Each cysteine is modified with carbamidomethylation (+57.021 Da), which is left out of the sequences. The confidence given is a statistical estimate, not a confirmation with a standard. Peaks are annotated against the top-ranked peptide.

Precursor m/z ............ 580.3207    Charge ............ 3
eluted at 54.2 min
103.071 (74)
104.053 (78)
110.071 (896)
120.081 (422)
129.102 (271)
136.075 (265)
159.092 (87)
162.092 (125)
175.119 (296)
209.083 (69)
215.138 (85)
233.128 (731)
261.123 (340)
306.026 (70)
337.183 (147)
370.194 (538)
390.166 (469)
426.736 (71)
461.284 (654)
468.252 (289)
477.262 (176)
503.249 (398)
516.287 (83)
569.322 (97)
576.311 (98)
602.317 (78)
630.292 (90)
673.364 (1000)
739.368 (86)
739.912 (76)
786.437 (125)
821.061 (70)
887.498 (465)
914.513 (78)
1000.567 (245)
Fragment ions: {"imm(H)": 110.07, "imm(Y)": 136.08, "a1": 162.09, "y1": 175.12, "int. LT": 215.14, "a2": 233.13, "b2": 261.12, "y6++": 337.18, "b6++": 370.19, "b3": 390.17, "b7++": 426.74, "y4": 461.28, "b8-H2O++": 468.25, "b8++": 477.26, "b4": 503.25, "y10++": 569.32, "y5": 576.31, "b5": 602.32, "y6": 673.36, "b6": 739.37, "y13++": 739.91, "y7": 786.44, "y8": 887.50, "y9": 1000.57}
What it could be: {"[+26.0157]-YAEIVHLTLPDGTKR": "probable, 90%"}
Backbone bonds with an ion: 11 of 14
Taxon: Homo sapiens
Observed mass: 1737.940 Da
Order not shown by the fragments: Y1-A2, G12-K14

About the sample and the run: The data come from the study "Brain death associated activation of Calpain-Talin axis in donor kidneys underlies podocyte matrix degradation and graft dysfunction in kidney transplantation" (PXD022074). Source organism: Homo sapiens. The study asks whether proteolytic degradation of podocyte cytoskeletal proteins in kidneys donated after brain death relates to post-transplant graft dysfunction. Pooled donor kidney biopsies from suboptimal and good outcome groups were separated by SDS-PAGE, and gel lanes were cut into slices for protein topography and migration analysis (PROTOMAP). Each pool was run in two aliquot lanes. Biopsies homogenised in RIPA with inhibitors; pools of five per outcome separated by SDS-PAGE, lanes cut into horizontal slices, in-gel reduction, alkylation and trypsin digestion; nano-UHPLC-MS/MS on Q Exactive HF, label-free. Conditions of this sample: run type: fraction series; material: kidney cortex biopsy, pooled; fraction: gel slice 13. The digestion used trypsin. Instrument: Q Exactive HF.